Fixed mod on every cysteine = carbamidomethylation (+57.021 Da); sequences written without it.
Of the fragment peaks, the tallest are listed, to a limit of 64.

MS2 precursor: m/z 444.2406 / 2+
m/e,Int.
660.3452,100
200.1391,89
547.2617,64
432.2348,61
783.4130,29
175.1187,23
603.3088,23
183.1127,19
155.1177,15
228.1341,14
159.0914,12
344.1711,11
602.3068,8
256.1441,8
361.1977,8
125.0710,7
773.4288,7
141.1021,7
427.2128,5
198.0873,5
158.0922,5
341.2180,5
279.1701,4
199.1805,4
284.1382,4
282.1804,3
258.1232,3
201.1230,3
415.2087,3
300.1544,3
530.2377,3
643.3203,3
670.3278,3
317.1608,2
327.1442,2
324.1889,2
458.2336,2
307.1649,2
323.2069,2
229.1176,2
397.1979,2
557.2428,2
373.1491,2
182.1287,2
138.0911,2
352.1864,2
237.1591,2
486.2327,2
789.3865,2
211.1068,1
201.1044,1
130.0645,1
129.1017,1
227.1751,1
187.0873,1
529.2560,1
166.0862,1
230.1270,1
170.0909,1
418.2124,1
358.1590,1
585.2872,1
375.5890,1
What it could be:
- NLLDAWR	0.99
Modifications: none
Theoretical neutral mass: 886.4661 Da
Measured neutral mass: 886.467 Da
Fragment ions: 158.0922 y1-NH3, 159.0914 W immonium, 175.1187 y1, 199.1805 int. LL-CO, 200.1391 a2, 201.1230 int. LD-CO, 211.1068 b2-NH3, 227.1751 int. LL, 228.1341 b2, 229.1176 int. LD, 230.1270 int. AW-CO, 258.1232 int. AW, 300.1544 int. LDA, 323.2069 b3-H2O, 324.1889 b3-NH3, 341.2180 b3, 344.1711 y2-NH3, 361.1977 y2, 373.1491 int. DAW, 415.2087 y3-NH3, 432.2348 y3, 486.2327 int. LDAW, 529.2560 y4-H2O, 530.2377 y4-NH3, 547.2617 y4, 643.3203 y5-NH3, 660.3452 y5, 773.4288 y6

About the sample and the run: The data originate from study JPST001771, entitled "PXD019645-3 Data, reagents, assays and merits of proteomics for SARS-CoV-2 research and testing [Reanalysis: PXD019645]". Sample details: material: cells. Digest: trypsin. Spectra from Orbitrap Fusion Lumos.